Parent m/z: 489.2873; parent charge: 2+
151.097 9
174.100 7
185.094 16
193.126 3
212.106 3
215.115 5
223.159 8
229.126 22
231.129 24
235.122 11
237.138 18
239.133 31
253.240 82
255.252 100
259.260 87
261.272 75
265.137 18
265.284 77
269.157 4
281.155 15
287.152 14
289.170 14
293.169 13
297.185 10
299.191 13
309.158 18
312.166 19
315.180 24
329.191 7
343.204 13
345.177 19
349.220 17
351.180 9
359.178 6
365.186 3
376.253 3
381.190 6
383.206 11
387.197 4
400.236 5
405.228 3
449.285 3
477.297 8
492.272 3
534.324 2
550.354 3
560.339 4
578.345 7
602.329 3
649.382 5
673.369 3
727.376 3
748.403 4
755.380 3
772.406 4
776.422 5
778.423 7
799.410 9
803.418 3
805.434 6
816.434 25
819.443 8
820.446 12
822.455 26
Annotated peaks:
- 329.19: y_3
- 400.24: y_4
- 602.33: y_6
- 376.25: b_1
- 477.30: b_2
- 578.35: b_3
- 649.38: b_4
- 215.12: y_2-NH3
- 312.17: y_3-NH3
- 383.21: y_4-NH3
- 560.34: b_3-H2O
- 550.35: a_3
Candidate sequences:
  [TMTpro]-ATTAPGR - 90%
Formula: C35[13C]7H73N11[15N]2O13 | Monoisotopic mass: 976.5626 Da | Precursor error: -2.6 ppm | Matched intensity: 8% | Bond coverage: 4 of 6 | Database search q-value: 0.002

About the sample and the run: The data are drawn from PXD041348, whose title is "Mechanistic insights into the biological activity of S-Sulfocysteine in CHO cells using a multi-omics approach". Sample organism: Cricetulus griseus. Protease used: trypsin. Instrument = timsTOF Pro.